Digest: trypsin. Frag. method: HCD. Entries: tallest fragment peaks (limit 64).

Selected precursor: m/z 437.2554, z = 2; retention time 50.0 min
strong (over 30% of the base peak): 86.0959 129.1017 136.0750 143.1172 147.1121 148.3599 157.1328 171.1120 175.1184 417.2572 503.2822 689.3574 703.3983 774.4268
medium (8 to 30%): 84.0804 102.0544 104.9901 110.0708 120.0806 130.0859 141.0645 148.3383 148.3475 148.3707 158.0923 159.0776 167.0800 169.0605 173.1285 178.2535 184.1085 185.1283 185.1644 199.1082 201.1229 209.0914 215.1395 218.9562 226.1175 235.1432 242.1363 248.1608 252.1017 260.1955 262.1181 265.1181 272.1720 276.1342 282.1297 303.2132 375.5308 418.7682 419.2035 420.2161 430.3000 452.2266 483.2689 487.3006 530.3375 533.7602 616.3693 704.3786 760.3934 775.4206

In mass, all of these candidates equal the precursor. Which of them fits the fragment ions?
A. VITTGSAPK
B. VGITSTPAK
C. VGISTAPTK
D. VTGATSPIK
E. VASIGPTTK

Answer: E (VASIGPTTK).

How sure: 0.99
Labelled peaks: {"y1 +K": 147.1121, "y2 +T": 248.1608, "y5 +GPT": 503.2822, "y6 +I": 616.3693, "y7 +S": 703.3983, "y8 +A": 774.4268, "b2 +VA": 171.1120, "y1-H2O": 129.1017, "y1-NH3": 130.0859, "a2": 143.1172, "imm(K-NH3)": 84.0804, "imm(L/I)": 86.0959}